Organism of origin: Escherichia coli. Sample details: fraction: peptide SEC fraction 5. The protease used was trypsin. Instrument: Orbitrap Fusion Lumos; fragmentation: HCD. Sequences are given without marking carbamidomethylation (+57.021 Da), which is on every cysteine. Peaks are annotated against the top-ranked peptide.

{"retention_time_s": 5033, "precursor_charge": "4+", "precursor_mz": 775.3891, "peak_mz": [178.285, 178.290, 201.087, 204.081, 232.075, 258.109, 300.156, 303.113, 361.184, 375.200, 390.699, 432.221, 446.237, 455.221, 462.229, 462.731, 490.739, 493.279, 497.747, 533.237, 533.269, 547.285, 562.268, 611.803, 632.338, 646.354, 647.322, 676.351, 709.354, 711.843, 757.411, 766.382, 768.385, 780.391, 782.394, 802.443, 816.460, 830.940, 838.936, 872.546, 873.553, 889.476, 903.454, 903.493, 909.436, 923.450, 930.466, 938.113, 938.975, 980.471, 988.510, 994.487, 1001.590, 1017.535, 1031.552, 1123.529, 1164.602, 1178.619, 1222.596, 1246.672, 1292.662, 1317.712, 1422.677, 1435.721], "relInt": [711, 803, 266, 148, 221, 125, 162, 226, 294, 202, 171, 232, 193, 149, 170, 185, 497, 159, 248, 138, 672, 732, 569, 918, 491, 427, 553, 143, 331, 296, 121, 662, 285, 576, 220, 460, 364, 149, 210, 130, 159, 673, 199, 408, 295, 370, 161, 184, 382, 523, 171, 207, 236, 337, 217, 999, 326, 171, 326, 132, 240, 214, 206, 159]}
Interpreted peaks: y3 +GER at 361.18; y4 +A at 432.22; y5 +T at 533.27; y6 +V at 632.34; y8 +GL at 802.44; y9 +S at 889.48; y10 +Q at 1017.54; y11 +F at 1164.60; y12 +Q at 1292.66; y13 +E(+14.02) at 1435.72; y14++ +Q at 782.39; y15++ +I at 838.94; y16++ +E at 903.45; y17++ +A at 938.98; y18++ +V at 988.51; b4 at 493.28; b6 +SE at 709.35; b7 +A at 780.39; b7++ at 390.70; b8 +E(+14.02) at 923.45; b8++ at 462.23; b9 +A at 994.49; b9++ at 497.75; b10 +E at 1123.53; b10++ at 562.27; b11 +V at 1222.60; b11++ at 611.80; b12++ +A at 647.32; b13 +E at 1422.68; b13++ at 711.84; b14++ +I at 768.39; y17-NH3++ at 930.47; internal EA at 201.09; internal AGE at 258.11; internal AEV at 300.16; b8++ isotope at 462.73
Leading candidate: HEIISEAE(+14.02)AEVAEIQE(+14.02)QFQSGLVTAGER
Probability correct: 0.45
Lower-ranked matches: HEIISEAEAE(+14.02)VAEIQE(+14.02)QFQSGLVTAGER (prob. 0.25); HEIISEAE(+14.02)AEVAEIQEQFQSGLVTAGE(+14.02)R (prob. 0.10); HEIISEAEAE(+14.02)VAEIQEQFQSGLVTAGE(+14.02)R (prob. 0.05)
Measured neutral mass: 3097.527 Da